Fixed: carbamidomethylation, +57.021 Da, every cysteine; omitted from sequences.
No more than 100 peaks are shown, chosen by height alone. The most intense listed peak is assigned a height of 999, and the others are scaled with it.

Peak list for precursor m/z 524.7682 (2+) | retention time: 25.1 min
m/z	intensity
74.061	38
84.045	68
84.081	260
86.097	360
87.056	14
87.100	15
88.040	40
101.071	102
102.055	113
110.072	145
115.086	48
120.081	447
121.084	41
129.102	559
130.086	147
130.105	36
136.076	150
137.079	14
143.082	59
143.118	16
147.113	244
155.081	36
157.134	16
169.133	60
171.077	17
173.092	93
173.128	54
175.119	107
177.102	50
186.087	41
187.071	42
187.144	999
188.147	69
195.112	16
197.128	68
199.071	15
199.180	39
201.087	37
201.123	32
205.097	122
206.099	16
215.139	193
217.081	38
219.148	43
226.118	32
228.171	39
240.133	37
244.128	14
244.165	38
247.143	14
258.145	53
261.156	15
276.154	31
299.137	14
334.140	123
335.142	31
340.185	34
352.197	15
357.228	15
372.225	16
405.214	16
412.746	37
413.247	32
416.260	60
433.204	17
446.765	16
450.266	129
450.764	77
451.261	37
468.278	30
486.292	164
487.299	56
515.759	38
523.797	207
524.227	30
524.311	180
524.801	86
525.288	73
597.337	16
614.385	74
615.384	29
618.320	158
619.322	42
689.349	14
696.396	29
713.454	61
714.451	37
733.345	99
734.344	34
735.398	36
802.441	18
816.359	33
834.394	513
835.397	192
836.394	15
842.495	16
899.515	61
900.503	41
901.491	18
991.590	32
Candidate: TITDSDQIR
How sure: almost certain, 99%
Formula: C42H73N13O18; Calculated monoisotopic mass: 1047.5197 Da; Bonds covered: 5 of 8; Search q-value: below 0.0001; Taxon: Nasonia vitripennis; Neutral mass: 1047.522 Da; Order not shown by the fragments: T1-I2, S5-D6, Q7-I8
Ions assigned: {"74.061": "a1", "84.045": "Q-NH3 immonium", "86.097": "L/I immonium", "87.100": "L/I immonium 13C", "88.040": "D immonium", "101.071": "Q immonium", "175.119": "y1", "187.144": "a2", "188.147": "a2 13C", "197.128": "b2-H2O", "215.139": "b2", "416.260": "y3", "515.759": "precursor-H2O++", "618.320": "y5", "619.322": "y5 13C", "733.345": "y6", "734.344": "y6 13C", "834.394": "y7", "835.397": "y7 13C", "836.394": "y7 13C2"}

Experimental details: The sample was sourced from Nasonia vitripennis. The digestion used trypsin. Run on Q Exactive HF.